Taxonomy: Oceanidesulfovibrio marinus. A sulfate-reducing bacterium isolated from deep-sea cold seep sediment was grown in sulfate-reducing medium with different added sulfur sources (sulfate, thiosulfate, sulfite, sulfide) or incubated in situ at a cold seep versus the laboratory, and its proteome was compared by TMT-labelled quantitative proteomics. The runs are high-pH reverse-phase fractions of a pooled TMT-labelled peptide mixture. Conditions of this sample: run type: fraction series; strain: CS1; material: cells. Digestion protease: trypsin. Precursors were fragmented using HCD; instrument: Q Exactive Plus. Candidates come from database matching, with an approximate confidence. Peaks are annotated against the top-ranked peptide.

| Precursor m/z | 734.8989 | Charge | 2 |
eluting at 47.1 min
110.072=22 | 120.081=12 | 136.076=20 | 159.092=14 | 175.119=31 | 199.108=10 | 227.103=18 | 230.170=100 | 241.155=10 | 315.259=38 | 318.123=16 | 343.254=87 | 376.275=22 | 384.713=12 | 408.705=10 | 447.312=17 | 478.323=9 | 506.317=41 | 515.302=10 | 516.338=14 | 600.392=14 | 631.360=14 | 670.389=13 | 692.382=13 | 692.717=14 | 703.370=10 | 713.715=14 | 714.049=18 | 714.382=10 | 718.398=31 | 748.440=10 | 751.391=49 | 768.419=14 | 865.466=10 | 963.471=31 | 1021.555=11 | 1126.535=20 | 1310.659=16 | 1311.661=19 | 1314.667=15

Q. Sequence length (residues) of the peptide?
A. The peptide has 10 residues.

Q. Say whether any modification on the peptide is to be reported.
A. Yes - a TMT 6/10/11-plex tag on the N-terminus and carbamidomethylation on C9.

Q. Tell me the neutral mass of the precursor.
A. 1467.783 Da, found by subtracting 1.00728 from the m/z and multiplying the difference by 2.

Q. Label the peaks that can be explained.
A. 120.08 imm F, 136.08 imm Y, 175.12 y1, 230.17 tag ion, 315.26 a1, 318.12 y2-NH3, 343.25 b1, 478.32 a2, 506.32 b2, 718.40 b4, 751.39 y6, 865.47 b5, 963.47 y8, 1021.56 b7, 1126.54 y9

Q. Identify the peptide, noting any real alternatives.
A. [+229.1629]-LYPDFVGLC[+57.0215]R
Confidence: confident

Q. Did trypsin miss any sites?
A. None were missed.